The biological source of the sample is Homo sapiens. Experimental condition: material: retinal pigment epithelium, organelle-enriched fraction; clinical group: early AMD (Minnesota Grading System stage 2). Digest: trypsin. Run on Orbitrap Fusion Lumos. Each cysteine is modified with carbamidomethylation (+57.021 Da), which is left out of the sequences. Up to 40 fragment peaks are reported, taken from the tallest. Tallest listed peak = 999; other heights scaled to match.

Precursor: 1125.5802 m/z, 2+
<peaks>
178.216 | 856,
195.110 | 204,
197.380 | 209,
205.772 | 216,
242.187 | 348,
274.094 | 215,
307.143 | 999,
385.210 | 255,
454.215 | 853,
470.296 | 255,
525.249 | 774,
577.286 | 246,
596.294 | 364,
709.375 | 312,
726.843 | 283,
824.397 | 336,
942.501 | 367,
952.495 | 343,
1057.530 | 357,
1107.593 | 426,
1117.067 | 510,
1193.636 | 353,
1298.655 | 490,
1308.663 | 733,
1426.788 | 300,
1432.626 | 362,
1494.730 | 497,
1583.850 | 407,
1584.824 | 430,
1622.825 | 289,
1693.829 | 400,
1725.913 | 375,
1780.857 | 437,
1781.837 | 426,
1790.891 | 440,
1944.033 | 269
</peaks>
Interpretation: IKEVSAQWDQLKDLAAFCK [99%]
Mods: only the fixed ones
Molecular formula: C101H160N26O30S
Monoisotopic mass: 2249.1514 Da
Backbone bonds with an ion: 14 of 18
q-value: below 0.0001
Source protein: Spectrin beta chain, erythrocytic (SPTB, P11277)
Protein positions: 718-736
Observed mass: 2249.146 Da
Annotation: 307.14 = y2, 454.22 = y3, 525.25 = y4, 596.29 = y5, 709.38 = y6, 824.40 = y7, 952.50 = y8, 1193.64 = y10, 1308.66 = y11, 1494.73 = y12, 1622.83 = y13, 1693.83 = y14, 1780.86 = y15, 242.19 = b2, 470.30 = b4, 942.50 = b8, 1057.53 = b9, 1298.66 = b11, 1426.79 = b12, 1725.91 = b15, 1944.03 = b17, 1117.07 = parent-17^2